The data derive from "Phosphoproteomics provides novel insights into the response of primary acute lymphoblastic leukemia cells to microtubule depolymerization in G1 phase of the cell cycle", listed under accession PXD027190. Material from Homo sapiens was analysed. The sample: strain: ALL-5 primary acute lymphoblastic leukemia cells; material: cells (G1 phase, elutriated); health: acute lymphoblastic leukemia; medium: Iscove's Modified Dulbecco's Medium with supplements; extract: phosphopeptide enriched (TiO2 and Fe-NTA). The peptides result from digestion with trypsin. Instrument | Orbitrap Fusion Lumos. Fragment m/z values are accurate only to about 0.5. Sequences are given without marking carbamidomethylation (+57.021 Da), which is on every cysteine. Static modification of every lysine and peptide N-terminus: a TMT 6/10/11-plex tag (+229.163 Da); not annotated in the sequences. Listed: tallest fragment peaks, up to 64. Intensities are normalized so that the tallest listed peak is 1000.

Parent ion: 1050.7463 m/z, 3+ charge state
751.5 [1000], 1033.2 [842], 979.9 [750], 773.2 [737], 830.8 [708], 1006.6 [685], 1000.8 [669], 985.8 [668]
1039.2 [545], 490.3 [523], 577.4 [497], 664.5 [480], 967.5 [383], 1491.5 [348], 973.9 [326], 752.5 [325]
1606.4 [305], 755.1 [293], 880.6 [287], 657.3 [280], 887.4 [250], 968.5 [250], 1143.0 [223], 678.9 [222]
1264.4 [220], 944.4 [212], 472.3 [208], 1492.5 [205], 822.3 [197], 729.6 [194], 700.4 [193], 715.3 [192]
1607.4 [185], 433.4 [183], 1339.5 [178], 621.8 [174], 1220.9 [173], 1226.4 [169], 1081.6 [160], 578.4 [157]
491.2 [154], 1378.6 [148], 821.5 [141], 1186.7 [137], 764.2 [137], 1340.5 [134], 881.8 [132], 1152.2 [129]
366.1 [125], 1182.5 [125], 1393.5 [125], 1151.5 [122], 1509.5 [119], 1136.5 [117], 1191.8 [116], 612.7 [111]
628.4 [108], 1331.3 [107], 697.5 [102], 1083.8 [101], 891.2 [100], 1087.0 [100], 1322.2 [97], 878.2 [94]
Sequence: GGGAGGNS(ph)DS(ph)DNLDSTDCNSESSSGGK (prob. 70%); GGGAGGNSDS(ph)DNLDS(ph)TDCNSESSSGGK (prob. 10%); GGGAGGNS(ph)DSDNLDS(ph)TDCNSESSSGGK (prob. 10%)
The doubt is over which residue is modified.
Fragment annotation for the first candidate: y6 = 751.5; y13++ = 773.2; y14++ = 830.8; y3 = 490.3; y4 = 577.4; y5 = 664.5; y8 = 967.5; b13 = 1491.5; y6 isotope = 752.5; b14 = 1606.4; b14-H3PO4++ = 755.1; y7 = 880.6; y15++ = 887.4; y8 isotope = 968.5; y11++ = 678.9; b11 = 1264.4; y16++ = 944.4; b4 = 472.3; b13 isotope = 1492.5; b7 = 700.4; b14 isotope = 1607.4; y2 = 433.4; y20++ = 1226.4; y9 = 1081.6; y4 isotope = 578.4; y3 isotope = 491.2; b12 = 1378.6; y14-H2O++ = 821.5; y7 isotope = 881.8; b13-H3PO4 = 1393.5; b21-H3PO4++ = 1151.5; b13-H3PO4++ = 697.5; b20-H3PO4++ = 1087.0; b24-H2O++ = 1322.2